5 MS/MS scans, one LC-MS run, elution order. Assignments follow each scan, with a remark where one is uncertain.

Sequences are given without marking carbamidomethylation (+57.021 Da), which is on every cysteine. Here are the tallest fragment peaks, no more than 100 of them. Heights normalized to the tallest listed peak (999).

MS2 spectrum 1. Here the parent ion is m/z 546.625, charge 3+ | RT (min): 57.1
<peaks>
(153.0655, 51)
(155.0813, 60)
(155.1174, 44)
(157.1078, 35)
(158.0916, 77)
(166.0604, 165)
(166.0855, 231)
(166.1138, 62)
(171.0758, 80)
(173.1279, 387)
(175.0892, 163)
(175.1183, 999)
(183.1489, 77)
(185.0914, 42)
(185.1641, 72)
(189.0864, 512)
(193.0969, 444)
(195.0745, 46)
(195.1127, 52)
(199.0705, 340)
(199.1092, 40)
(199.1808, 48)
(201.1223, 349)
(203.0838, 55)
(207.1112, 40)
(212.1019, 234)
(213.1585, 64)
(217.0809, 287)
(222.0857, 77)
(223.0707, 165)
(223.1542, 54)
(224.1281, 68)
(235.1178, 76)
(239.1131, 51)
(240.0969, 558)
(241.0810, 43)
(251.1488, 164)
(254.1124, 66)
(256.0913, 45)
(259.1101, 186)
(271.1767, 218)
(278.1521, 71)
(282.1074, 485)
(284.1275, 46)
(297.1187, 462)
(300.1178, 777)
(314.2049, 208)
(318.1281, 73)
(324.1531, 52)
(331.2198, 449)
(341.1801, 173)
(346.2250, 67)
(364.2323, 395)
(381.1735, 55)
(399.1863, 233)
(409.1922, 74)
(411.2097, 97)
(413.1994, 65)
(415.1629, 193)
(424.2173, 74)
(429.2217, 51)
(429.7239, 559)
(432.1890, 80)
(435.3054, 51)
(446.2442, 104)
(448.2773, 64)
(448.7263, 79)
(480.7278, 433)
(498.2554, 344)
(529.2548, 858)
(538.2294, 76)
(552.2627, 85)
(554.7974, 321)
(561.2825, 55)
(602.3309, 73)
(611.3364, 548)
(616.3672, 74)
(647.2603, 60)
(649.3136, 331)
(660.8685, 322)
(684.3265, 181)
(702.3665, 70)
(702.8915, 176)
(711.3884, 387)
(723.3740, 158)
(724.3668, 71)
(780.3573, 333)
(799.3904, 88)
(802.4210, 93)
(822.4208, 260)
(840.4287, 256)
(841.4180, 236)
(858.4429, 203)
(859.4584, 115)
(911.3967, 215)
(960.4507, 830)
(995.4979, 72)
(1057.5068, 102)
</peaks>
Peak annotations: {"175.1183": "y1 +R", "331.2198": "y2 +R", "166.1138": "y2(2+)", "446.2442": "y3 +D", "561.2825": "y4 +D", "858.4429": "y7 +PLS", "429.7239": "y7(2+)", "995.4979": "y8 +H", "498.2554": "y8(2+)", "554.7974": "y9(2+) +I", "611.3364": "y10(2+) +I", "660.8685": "y11(2+) +V", "711.3884": "y12(2+) +T", "217.0809": "b2 +DT", "318.1281": "b3 +T", "157.1078": "y1-18", "158.0916": "y1-17", "429.2217": "y3-17", "840.4287": "y7-18", "841.4180": "y7-17", "602.3309": "y10-18(2+)", "702.8915": "y12-17(2+)", "199.0705": "b2-18", "300.1178": "b3-18", "399.1863": "b4-18", "859.4584": "b8-18", "723.3740": "b13-18(2+)", "189.0864": "a2", "173.1279": "int. TV-28", "185.1641": "int. VI-28", "201.1223": "int. TV", "213.1585": "int. VI", "223.1542": "int. IH-28", "235.1178": "int. HP", "251.1488": "int. IH", "314.2049": "int. TVI", "364.2323": "int. IIH", "413.1994": "int. PLSD", "684.3265": "int. PLSDDR"}
Candidate sequences:
1. DTTVIIHPLSDDRR, firm

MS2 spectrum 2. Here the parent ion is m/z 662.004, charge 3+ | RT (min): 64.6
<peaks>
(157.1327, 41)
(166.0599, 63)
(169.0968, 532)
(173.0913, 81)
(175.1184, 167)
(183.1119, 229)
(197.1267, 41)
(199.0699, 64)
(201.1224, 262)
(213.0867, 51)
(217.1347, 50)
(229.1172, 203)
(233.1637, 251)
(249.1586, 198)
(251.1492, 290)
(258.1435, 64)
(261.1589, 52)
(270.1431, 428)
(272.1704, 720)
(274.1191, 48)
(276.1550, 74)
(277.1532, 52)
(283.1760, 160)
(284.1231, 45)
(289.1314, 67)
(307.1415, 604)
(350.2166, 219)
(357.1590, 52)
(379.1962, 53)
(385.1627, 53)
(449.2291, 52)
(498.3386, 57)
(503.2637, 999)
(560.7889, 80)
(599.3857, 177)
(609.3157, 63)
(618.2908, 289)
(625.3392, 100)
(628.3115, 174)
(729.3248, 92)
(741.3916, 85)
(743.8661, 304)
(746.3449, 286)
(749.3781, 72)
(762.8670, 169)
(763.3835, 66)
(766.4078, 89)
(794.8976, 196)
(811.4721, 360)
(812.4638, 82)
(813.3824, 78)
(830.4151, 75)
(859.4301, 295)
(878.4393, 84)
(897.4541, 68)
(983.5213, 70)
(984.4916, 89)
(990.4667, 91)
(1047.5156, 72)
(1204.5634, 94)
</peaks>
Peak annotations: -
Candidate sequences: unidentified

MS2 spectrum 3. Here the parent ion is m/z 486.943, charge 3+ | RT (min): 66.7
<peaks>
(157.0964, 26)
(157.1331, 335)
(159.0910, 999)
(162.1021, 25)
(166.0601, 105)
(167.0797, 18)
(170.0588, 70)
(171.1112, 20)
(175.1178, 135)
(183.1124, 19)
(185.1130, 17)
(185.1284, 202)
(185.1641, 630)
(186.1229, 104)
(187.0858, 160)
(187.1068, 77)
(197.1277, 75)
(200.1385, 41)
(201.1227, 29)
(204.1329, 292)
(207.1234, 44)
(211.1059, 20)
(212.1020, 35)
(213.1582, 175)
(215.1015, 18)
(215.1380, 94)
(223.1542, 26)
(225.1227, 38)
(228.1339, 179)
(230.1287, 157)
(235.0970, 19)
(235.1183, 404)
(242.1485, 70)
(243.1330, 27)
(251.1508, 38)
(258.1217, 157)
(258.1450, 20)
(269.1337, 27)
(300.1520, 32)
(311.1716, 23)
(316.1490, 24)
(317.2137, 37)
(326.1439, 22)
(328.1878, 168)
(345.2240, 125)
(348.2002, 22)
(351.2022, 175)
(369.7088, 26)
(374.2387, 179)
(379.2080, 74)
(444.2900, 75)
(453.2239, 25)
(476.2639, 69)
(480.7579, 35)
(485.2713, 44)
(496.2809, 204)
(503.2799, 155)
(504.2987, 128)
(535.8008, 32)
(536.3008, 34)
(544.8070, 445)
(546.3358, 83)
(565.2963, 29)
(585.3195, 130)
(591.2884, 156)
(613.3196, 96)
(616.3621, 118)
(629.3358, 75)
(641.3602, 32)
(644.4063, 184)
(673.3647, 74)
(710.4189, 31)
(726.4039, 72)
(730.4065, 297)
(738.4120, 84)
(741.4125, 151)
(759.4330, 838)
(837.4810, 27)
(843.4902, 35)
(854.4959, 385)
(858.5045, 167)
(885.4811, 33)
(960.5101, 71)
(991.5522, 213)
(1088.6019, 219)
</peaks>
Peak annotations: {"175.1178": "y1 +R", "379.2080": "y3 +FG", "613.3196": "y5 +PH", "741.4125": "y6 +K", "854.4959": "y7 +L", "991.5522": "y8 +H", "496.2809": "y8(2+)", "1088.6019": "y9 +P", "544.8070": "y9(2+)", "673.3647": "y11(2+) +AW", "185.1284": "b2 +IA", "536.3008": "y9-17(2+)", "629.3358": "y10-17(2+)", "157.1331": "a2", "348.2002": "int. PHL", "159.0910": "imm W"}
Candidate sequences:
1. IAWPHLKPHFGR, firm

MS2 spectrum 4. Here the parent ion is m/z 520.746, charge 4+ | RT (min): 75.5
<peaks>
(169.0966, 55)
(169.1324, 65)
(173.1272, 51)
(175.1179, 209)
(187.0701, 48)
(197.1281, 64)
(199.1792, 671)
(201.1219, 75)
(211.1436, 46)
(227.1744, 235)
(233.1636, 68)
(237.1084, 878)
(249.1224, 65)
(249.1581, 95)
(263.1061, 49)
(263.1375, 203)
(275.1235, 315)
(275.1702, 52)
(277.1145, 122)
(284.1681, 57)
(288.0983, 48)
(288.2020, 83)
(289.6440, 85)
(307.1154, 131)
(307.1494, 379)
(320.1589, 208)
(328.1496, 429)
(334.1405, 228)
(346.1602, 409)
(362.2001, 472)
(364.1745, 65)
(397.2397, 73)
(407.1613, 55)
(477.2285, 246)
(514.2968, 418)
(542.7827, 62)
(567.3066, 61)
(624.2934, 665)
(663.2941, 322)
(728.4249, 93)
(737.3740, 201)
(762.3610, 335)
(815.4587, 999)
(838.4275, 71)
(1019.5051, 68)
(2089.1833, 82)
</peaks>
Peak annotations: {"275.1702": "y3 +GAK", "362.2001": "y4 +S", "477.2285": "y5 +D", "624.2934": "y6 +F", "737.3740": "y7 +I", "838.4275": "y8 +T", "275.1235": "b2 +HH", "346.1602": "b3 +A", "663.2941": "b6 +PYG", "762.3610": "b7 +V", "201.1219": "y2-17", "328.1496": "b3-18", "320.1589": "int. YGV"}
Candidate sequences:
1. HHAPYGVFEGM[+15.9949]TIFDSGAK, firm

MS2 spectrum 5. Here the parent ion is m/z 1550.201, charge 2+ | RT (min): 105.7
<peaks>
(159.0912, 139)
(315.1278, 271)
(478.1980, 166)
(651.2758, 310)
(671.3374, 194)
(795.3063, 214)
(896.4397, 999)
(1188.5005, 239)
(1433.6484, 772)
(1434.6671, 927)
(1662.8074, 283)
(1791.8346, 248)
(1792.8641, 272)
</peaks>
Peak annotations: {"671.3374": "y5", "896.4397": "y7 +PQ", "1433.6484": "y12", "1662.8074": "y14 +TK", "1791.8346": "y15 +E", "315.1278": "b3 +GQE", "478.1980": "b4 +Y", "795.3063": "b6 +MW", "651.2758": "int. PQFYD", "159.0912": "imm W"}
Candidate sequences:
1. GQEYMWWNNVETKPYGGYPQFYDVK, good

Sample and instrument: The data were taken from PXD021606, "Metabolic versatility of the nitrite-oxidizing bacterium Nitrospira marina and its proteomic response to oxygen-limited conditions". Derived from Nitrospira marina Nb-295. Filtered fixed cells lysed in SDS buffer; tube-gel trypsin digestion with reduction/alkylation; nanoLC C18 160 min gradient on Q Exactive Orbitrap, data-dependent top 15 MS/MS, m/z 380-1580. Protein cleavage by trypsin. Spectrometer: Q Exactive.